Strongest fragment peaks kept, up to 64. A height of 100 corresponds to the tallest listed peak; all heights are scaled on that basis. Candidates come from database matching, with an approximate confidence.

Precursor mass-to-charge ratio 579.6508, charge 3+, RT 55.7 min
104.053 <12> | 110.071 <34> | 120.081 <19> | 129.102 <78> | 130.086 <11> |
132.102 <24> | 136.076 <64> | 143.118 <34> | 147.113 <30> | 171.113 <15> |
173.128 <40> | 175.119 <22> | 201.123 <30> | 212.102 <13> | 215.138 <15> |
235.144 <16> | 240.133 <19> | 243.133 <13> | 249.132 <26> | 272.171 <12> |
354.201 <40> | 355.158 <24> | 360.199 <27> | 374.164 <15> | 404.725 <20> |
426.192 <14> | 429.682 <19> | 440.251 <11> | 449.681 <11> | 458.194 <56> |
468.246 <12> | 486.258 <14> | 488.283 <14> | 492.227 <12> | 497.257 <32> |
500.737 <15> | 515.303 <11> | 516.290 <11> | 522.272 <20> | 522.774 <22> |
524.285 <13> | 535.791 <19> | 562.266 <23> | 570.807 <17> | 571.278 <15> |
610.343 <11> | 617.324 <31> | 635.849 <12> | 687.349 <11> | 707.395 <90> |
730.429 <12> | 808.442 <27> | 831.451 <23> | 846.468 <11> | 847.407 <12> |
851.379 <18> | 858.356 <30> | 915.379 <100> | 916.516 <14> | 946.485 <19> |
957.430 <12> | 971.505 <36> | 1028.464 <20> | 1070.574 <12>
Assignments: 175.12 (y1), 360.20 (y4), 497.26 (y5), 249.13 (y5^2), 610.34 (y6), 707.40 (y7), 354.20 (y7^2), 808.44 (y8), 404.73 (y8^2), 971.51 (y9), 486.26 (y9^2), 1070.57 (y10), 535.79 (y10^2), 635.85 (y12^2), 240.13 (b2-NH3), 120.08 (b2-H2O^2), 110.07 (imm(H)), 136.08 (imm(Y))
ID: QKD(-18.01)LSIVYTPLHGAGR (0.60) / QKDLS(-18.01)IVYTPLHGAGR (0.25)
Measured neutral mass: 1735.931 Da

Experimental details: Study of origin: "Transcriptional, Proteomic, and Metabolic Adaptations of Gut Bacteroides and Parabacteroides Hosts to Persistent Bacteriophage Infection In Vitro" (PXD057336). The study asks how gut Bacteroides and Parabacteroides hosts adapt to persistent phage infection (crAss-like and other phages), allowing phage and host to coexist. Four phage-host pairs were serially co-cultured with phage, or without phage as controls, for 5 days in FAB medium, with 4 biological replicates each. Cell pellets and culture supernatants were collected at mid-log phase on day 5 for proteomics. The digesting enzyme was trypsin. Tandem mass spectra were obtained on Orbitrap Exploris 480 by means of HCD fragmentation.